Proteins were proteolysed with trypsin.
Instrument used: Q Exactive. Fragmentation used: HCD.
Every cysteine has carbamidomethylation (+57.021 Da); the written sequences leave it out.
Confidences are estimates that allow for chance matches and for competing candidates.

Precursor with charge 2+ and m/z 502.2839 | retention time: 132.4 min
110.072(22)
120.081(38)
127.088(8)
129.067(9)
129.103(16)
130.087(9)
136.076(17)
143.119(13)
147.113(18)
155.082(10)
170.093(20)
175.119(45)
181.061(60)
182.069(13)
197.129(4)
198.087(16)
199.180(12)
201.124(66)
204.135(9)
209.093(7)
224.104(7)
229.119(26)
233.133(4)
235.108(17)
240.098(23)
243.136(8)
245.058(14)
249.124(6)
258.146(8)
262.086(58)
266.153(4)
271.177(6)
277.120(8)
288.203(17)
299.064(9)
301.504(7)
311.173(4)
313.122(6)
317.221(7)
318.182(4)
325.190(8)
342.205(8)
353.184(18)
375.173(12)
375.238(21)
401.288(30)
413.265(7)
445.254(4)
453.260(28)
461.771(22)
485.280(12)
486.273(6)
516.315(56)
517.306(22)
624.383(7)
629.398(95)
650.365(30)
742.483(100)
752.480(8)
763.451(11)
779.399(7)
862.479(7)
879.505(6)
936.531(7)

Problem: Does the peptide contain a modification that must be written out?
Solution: Yes. To report: oxidation on M2.

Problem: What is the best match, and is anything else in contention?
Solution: NM[Oxidation]LLDIIR (prob. 0.99)

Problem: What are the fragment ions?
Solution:
y6 742.483
y5 629.398
b2 262.086
y4 516.315
y1 175.119
y3 401.288
y2 288.203
b2-CH4SO 198.087
b2-NH3 245.058
b3 375.173
int LLD 342.205
y2-NH3 271.177
b3-CH4SO 311.173

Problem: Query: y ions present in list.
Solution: y1, y2, y3, y4, y5 and y6.

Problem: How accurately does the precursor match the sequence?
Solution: Since the calculated m/z is 502.2839, the error works out to 0.0 ppm.

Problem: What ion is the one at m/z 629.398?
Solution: The ion at m/z 629.398 is y5, corresponding to the last 5 residues (LDIIR), charge 1+.

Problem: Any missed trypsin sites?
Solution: No.